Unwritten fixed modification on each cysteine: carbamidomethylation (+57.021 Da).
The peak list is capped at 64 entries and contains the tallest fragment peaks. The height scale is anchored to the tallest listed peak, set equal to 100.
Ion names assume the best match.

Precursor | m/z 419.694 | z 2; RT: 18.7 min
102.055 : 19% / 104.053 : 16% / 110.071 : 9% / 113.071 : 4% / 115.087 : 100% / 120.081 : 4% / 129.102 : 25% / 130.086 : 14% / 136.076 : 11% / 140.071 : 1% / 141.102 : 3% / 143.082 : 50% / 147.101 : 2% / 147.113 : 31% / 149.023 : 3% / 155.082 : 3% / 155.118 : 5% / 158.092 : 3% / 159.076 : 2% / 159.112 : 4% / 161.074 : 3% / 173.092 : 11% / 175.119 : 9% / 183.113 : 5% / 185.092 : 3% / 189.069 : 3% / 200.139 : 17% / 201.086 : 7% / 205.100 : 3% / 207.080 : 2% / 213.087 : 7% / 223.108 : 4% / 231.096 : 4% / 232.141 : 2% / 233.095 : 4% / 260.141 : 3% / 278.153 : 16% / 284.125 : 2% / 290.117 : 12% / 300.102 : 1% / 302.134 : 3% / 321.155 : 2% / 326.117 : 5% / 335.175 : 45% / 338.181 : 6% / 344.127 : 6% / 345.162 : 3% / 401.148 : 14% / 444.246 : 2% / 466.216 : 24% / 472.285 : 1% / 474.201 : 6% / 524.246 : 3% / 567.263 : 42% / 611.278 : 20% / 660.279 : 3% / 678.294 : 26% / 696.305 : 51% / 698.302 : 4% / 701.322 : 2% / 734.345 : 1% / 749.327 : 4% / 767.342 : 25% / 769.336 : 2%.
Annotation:
y1 +K: 147.113
y2 +M: 278.153
y3 +G: 335.175
y4 +M: 466.216
y5 +T: 567.263
y6 +E: 696.305
y7 +A: 767.342
b2 +AA: 143.082
y1-H2O: 129.102
y1-NH3: 130.086
y2-H2O: 260.141
y6-H2O: 678.294
y7-H2O: 749.327
a2: 115.087
int. MG-CO: 161.074
int. AE-CO: 173.092
int. MG: 189.069
int. AE: 201.086
int. TM-CO: 205.100
int. ET-H2O: 213.087
int. ET: 231.096
int. TM: 233.095
int. AET-H2O: 284.125
int. TMG: 290.117
int. AET: 302.134
imm(E): 102.055
imm(M): 104.053
Top candidate: AAETMGMK, probability 0.99
Source protein: Bifunctional protein FolD (folD, A0A9Q3QFP8)
Organism: Bacillus amyloliquefaciens
Observed mass: 837.373 Da

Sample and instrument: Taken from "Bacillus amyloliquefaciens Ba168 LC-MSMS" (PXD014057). Species sampled: Bacillus amyloliquefaciens. Shotgun proteomic profiling of the secreted proteins of the biocontrol strain Bacillus amyloliquefaciens Ba168 to identify antimicrobial proteins active against apple blue mold (Penicillium expansum). A single culture supernatant protein sample was analysed; no comparative groups. Culture supernatant proteins precipitated with ammonium sulfate, FASP digestion with trypsin, C18 desalting; nanoLC-MS/MS on C18 (60 min gradient) with Q Exactive, positive mode, data-dependent top10 HCD. Recorded for this sample: strain: Ba168 (CGMCC 6462); material: culture supernatant proteins; medium: inorganic nitrogen medium (glucose, ammonium sulfate); time: 72 h; extract: ammonium sulfate precipitate, tryptic digest. Digested with trypsin. Which instrument? Q Exactive.